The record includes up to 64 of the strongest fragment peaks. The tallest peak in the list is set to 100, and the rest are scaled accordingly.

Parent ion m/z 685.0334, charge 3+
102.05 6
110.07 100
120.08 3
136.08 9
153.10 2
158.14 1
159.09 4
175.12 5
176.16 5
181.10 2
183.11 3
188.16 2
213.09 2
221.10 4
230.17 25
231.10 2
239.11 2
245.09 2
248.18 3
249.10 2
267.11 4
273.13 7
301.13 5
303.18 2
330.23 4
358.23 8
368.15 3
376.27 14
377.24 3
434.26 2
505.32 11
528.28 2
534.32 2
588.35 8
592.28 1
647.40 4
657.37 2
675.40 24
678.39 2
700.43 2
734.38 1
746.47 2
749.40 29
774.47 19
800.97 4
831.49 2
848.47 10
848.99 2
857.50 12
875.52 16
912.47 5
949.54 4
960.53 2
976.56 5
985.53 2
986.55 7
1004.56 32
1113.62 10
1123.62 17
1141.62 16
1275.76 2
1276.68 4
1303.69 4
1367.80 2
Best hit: (+229.16)-FGQIVTEHYPM(+15.99)EK(+229.16) (near certain, 99%)
Chemical formula: C88[13C]8H147N19[15N]2O26S
Calculated mass: 2052.0756 Da
Mass error: +1.4 ppm
Share of listed intensity explained: 81%
Cleavages seen: 10 of 12
Species: Nematostella vectensis
Residues the ladder does not order: Q3-I4, P10-M11
Labelled peaks: immonium E = 102.05, immonium H = 110.07, immonium F = 120.08, immonium Y = 136.08, TE-H2O internal = 213.09, whole tag = 230.17, TE internal = 231.10, EH-CO internal = 239.11, PM(+15.99) internal = 245.09, EH-H2O internal = 249.10, EH internal = 267.11, HY-CO internal = 273.13, HY internal = 301.13, TEH internal = 368.15, y1 = 376.27, b1 = 377.24, b2 = 434.26, y2 = 505.32, a3 = 534.32, y3-CH4SO = 588.35, a4 = 647.40, b4 = 675.40, a5 = 746.47, y4 = 749.40, b5 = 774.47, y5-CH4SO = 848.47, b6-H2O = 857.50, b6 = 875.52, y5 = 912.47, a7 = 976.56, y6-CH4SO = 985.53, b7-H2O = 986.55, b7 = 1004.56, a8 = 1113.62, b8 = 1141.62

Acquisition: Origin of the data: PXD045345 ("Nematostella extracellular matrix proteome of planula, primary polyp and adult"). Material from Nematostella vectensis was analysed. Conditions of this sample: material: decellularized mesoglea (extracellular matrix). The protease used was trypsin. Instrument = Q Exactive.